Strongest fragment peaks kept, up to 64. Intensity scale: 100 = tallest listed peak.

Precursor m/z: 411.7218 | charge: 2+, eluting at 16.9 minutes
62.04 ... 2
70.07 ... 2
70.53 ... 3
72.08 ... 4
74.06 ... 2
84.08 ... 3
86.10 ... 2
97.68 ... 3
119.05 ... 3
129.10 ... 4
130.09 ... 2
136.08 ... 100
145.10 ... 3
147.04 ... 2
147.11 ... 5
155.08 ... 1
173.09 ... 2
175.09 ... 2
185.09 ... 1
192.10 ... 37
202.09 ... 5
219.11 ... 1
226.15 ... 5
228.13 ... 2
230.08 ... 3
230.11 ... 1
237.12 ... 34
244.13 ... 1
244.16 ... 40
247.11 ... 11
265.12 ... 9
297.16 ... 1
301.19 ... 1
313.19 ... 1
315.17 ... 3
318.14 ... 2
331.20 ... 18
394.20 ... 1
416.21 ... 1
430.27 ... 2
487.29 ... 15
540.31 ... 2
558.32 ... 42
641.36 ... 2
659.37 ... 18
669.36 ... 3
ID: YTAGVSPK
Confidence in the match: 99%
Modifications: none; Chemical formula: C37H59N9O12; Precursor error: +0.9 ppm; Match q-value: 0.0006; Precursor neutral mass: 821.429 Da; Stretches of unproven order: none
Marked peaks:
- 147.11: y1
- 244.16: y2
- 331.20: y3
- 430.27: y4
- 487.29: y5
- 558.32: y6
- 659.37: y7
- 265.12: b2
- 129.10: y1-H2O
- 130.09: y1-NH3
- 226.15: y2-H2O
- 313.19: y3-H2O
- 540.31: y6-H2O
- 641.36: y7-H2O
- 247.11: b2-H2O
- 318.14: b3-H2O
- 237.12: a2
- 145.10: int(TA-CO)
- 155.08: int(TA-H2O)
- 173.09: int(TA)
- 185.09: int(SP)
- 228.13: int(AGV)
- 230.11: int(TAG)
- 244.13: int(GVS)
- 315.17: int(AGVS)
- 70.07: imm(P)
- 72.08: imm(V)
- 74.06: imm(T)
- 84.08: imm(K-NH3)
- 136.08: imm(Y)

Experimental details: Enzyme: trypsin. Fragment spectra were generated by HCD and measured on Q Exactive Plus.